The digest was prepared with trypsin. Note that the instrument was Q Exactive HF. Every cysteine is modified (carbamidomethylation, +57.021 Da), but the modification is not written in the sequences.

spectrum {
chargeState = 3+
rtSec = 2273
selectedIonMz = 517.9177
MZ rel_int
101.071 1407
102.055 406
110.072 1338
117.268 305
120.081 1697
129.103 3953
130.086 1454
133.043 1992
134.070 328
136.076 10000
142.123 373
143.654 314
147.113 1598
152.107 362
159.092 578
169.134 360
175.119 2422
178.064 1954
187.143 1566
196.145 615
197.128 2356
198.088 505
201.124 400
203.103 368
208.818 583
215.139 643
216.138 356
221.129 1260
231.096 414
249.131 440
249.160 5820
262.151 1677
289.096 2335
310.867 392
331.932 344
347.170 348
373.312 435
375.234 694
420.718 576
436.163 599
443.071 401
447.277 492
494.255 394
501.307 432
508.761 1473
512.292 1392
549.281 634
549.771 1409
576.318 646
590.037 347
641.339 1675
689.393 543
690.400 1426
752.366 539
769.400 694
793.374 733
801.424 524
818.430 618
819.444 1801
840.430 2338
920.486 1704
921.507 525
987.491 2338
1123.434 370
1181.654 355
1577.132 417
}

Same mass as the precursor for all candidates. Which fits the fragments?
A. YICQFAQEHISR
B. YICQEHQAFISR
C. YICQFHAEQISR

Option A.

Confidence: firm, 99%
Marked peaks:
- 101.07: imm(Q)
- 102.06: imm(E)
- 110.07: imm(H)
- 120.08: imm(F)
- 133.04: imm(C(cam))
- 136.08: imm(Y)
- 175.12: y_1
- 201.12: IS internal
- 249.16: a_2
- 262.15: y_2
- 289.10: CQ internal
- 347.17: QFA internal
- 375.23: y_3
- 420.72: y_7^2+
- 436.16: CQF internal
- 494.26: y_8^2+
- 512.29: y_4
- 549.28: y_9-18^2+
- 549.77: y_9-17^2+
- 641.34: y_5
- 752.37: y_6-17
- 769.40: y_6
- 840.43: y_7
- 987.49: y_8